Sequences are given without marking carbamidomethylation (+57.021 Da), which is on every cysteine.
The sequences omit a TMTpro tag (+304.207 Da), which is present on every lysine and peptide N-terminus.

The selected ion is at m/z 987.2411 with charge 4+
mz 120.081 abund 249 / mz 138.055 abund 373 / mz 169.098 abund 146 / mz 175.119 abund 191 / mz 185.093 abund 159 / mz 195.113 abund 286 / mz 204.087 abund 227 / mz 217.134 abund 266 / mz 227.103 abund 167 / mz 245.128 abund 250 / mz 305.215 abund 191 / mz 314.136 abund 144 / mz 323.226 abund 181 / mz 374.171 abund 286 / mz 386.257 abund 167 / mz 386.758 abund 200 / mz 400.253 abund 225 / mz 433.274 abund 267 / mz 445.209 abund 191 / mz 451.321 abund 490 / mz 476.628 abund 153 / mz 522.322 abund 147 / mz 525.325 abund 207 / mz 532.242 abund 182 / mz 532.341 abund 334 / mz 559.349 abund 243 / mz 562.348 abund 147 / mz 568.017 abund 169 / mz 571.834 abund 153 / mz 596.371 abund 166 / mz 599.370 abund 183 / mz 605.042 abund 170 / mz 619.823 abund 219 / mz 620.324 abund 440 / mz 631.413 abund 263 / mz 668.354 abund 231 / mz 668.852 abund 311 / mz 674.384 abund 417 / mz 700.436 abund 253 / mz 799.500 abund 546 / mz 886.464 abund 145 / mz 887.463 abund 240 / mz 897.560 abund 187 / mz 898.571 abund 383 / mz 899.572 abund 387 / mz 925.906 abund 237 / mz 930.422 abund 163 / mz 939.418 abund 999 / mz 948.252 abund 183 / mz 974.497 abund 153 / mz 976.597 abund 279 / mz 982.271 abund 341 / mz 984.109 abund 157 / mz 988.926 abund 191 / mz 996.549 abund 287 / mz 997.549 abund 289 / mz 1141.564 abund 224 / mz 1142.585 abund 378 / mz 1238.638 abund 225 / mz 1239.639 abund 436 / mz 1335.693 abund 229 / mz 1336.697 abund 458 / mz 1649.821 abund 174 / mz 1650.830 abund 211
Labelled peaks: 175.119 [y1 +R] | 674.384 [y6] | 886.464 [y8 +PD] | 1238.638 [y12] | 619.823 [y12++] | 1335.693 [y13 +P] | 668.354 [y13++] | 433.274 [b1 +Q] | 532.341 [b2 +V] | 631.413 [b3 +V] | 996.549 [b6 +S[Phospho]VV] | 1239.639 [b8 +QD] | 700.436 [b4-H3PO4] | 799.500 [b5-H3PO4] | 898.571 [b6-H3PO4] | 314.136 [int(SPE)] | 374.171 [int(PFE)] | 445.209 [int(PFEA)] | 532.242 [int(PFEAS)] | 120.081 [imm. F] | 305.215 [intact tag] | 668.852 [y13++ 13C] | 899.572 [b6-H3PO4 13C] | 997.549 [b6 13C]
Leading candidate: QVVS[Phospho]VVQDEEVGLPFEASPESPPPASPDGVTEIR
How sure: high
Mods: phosphorylation on S4 | Chemical formula: C164[13C]7H271N40[15N]2O62P | Monoisotopic mass: 3944.9257 Da | Mass error: +2.4 ppm | Intensity explained: 40% | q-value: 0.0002 | Order taken from the database: S4-V6, Q7-D8, E9-S21, P23-S26, P27-D28, G29-I33

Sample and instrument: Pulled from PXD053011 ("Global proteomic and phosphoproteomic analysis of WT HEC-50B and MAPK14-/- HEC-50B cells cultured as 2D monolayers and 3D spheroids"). Species sampled: Homo sapiens. Proteolysis: trypsin. MS instrument: Orbitrap Exploris 480 | fragmentation: HCD.